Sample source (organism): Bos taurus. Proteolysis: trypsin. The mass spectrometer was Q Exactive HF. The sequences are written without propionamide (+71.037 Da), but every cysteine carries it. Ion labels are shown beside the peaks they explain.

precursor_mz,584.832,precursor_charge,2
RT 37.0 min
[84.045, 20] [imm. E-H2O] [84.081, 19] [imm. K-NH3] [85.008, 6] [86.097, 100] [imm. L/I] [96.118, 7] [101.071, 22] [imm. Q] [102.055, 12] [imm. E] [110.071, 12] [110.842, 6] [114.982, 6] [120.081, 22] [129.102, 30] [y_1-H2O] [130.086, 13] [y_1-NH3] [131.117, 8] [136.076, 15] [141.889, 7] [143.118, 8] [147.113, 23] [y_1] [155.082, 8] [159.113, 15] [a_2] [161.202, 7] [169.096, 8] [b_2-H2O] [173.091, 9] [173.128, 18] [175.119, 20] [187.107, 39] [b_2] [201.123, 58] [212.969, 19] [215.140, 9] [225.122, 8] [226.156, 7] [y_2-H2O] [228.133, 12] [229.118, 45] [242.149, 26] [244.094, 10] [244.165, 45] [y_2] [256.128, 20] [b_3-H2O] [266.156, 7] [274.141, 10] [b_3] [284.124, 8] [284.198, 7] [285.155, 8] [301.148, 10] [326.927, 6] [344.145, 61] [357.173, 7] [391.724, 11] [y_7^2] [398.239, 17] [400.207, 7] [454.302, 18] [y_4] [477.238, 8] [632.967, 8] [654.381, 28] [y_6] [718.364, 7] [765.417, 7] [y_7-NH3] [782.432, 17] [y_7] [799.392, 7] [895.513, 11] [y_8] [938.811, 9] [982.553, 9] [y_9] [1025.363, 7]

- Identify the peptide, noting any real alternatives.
  VSSLQAEPLPK, probability 0.99

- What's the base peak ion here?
  The ion imm. L/I gives the peak at m/z 86.097; it corresponds to the immonium ion of leucine or isoleucine.

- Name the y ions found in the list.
  y1, y2, y4, y6, y7, y8 and y9.

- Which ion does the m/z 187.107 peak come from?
  m/z 187.107 is identified as b_2, representing the first 2 residues (VS), charge 1+.